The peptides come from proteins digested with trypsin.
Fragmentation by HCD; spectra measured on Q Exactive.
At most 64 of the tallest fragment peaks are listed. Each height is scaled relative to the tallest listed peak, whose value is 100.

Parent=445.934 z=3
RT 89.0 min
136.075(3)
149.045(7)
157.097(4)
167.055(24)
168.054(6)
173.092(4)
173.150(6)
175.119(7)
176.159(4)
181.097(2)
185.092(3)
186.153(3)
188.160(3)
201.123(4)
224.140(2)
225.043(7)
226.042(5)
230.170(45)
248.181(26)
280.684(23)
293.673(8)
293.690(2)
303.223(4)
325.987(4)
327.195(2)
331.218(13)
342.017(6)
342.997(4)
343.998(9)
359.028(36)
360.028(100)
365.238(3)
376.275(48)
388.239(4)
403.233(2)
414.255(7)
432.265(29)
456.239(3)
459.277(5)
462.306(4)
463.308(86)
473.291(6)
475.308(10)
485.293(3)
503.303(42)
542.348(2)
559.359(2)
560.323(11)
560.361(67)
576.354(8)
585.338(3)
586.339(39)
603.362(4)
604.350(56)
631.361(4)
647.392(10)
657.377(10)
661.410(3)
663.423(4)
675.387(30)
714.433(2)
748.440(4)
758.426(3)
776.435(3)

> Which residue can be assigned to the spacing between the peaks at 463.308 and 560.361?
Gap: 97.053 | Match: proline (P) | Residue mass: 97.053

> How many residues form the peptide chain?
9 residues in total.

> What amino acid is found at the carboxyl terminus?
Lysine, symbol K.

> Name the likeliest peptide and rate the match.
[TMT6plex]-TTATATPSK[TMT6plex]
Match confidence: 0.99
Other candidates: none

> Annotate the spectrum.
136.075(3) unknown
149.045(7) unknown
157.097(4) internal-PS-CO
167.055(24) unknown
168.054(6) unknown
173.092(4) internal-TA
173.150(6) unknown
175.119(7) unknown
176.159(4) unknown
181.097(2) unknown
185.092(3) internal-PS
186.153(3) unknown
188.160(3) unknown
201.123(4) unknown
224.140(2) unknown
225.043(7) unknown
226.042(5) unknown
230.170(45) whole tag
248.181(26) unknown
280.684(23) y3^2+
293.673(8) unknown
293.690(2) unknown
303.223(4) a1
325.987(4) unknown
327.195(2) unknown
331.218(13) b1
342.017(6) unknown
342.997(4) unknown
343.998(9) unknown
359.028(36) unknown
360.028(100) unknown
365.238(3) unknown
376.275(48) y1
388.239(4) unknown
403.233(2) unknown
414.255(7) b2-H2O
432.265(29) b2
456.239(3) unknown
459.277(5) unknown
462.306(4) unknown
463.308(86) y2
473.291(6) unknown
475.308(10) a3
485.293(3) b3-H2O
503.303(42) b3
542.348(2) y3-H2O
559.359(2) unknown
560.323(11) unknown
560.361(67) y3
576.354(8) a4
585.338(3) unknown
586.339(39) b4-H2O
603.362(4) unknown
604.350(56) b4
631.361(4) unknown
647.392(10) a5
657.377(10) b5-H2O
661.410(3) y4
663.423(4) unknown
675.387(30) b5
714.433(2) y5-H2O
748.440(4) a6
758.426(3) b6-H2O
776.435(3) b6

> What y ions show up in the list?
y1, y2, y3 and y4.

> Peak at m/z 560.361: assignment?
m/z 560.361 is identified as y3, representing the last 3 residues (PSK), charge 1+.